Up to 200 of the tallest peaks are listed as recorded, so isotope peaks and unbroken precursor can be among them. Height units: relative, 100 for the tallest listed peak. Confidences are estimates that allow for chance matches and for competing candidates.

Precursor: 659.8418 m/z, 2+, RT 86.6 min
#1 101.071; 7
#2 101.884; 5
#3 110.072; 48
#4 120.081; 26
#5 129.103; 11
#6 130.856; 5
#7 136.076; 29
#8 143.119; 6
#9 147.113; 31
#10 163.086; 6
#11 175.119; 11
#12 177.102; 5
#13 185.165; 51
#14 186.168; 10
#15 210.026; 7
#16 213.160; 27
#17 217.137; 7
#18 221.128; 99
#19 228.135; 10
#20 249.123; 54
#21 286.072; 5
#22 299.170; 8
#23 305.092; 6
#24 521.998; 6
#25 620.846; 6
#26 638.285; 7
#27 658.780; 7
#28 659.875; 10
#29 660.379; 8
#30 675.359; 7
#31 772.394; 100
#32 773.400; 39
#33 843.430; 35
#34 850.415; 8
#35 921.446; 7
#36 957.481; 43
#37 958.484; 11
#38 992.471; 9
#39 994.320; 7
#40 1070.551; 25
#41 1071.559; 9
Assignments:
175.119,y_1 +R
772.394,y_7
843.430,y_8 +A
957.481,y_9 +N
1070.551,y_10 +L
249.123,b_2 +TF
221.128,a_2
228.135,internal-LN
299.170,internal-LNA
120.081,immonium F
773.400,y_7 M+1
958.484,y_9 M+1
1071.559,y_10 M+1
ID: TFLNAPSENAVR
Reliability: 90%
PTMs: none; Precursor error: +1.0 ppm; Intensity explained: 57%; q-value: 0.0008; Order not shown by the fragments: T1-F2, P6-V11

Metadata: The sample: organism: Helicobacter pylori. Protease used: trypsin.